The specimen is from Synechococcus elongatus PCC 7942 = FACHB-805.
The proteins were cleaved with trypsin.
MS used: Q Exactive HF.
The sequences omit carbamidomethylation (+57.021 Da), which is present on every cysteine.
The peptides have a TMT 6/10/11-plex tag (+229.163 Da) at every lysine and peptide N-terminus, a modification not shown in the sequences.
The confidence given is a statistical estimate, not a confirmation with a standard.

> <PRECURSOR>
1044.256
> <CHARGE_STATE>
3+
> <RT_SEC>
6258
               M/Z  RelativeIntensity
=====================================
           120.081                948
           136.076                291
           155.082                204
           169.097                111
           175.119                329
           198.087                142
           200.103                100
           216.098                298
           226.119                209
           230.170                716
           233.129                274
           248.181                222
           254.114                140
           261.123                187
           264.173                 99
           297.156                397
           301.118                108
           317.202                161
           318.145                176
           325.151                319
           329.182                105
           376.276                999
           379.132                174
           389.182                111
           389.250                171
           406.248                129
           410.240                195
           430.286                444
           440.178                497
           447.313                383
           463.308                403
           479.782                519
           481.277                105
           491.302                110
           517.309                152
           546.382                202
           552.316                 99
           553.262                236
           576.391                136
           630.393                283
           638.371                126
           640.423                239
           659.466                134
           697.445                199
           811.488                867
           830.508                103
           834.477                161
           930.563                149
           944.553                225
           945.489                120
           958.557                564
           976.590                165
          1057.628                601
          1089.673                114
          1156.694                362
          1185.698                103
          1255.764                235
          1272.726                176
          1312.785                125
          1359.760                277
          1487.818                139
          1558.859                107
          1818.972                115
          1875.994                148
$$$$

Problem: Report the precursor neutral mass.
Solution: It comes to 3129.746 Da, via (m/z − 1.00728) × 3.

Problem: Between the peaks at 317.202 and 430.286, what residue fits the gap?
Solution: Observed difference: 113.084. Matching residue: leucine or isoleucine (L/I). Residue mass: 113.084.

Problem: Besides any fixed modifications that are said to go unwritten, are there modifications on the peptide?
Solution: None to report.

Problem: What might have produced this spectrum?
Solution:
- SLPLGNFVVVGPYAQSSQLNTVLQTLR (confident, 99%)

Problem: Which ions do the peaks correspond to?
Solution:
175.12  y1
389.25  y3
517.31  y4
630.39  y5
830.51  y7
944.55  y8
1185.70  y10
1272.73  y11
1359.76  y12
1487.82  y13
1558.86  y14
1818.97  y16
1875.99  y17
317.20  b1
430.29  b2
640.42  b4
697.45  b5
811.49  b6
958.56  b7
1057.63  b8
1156.69  b9
1255.76  b10
1312.79  b11
930.56  a7
155.08  internal-GP
198.09  internal-QS-H2O
200.10  internal-AQ
216.10  internal-QS
233.13  internal-PY-CO
261.12  internal-PY
318.15  internal-GPY
329.18  internal-SQL
389.18  internal-GPYA
120.08  imm F
136.08  imm Y
230.17  tag ion

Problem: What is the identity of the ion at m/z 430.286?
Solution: m/z 430.286 is assigned as b2, that is, the first 2 residues (SL), charge 1+.

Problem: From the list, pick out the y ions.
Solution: y1, y3, y4, y5, y7, y8, y10, y11, y12, y13, y14, y16 and y17.

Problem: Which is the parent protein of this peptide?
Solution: SPOR domain-containing protein (Synpcc7942_1508, Q31N31), residues 202 to 228; it is shared, with other genes numbering 1.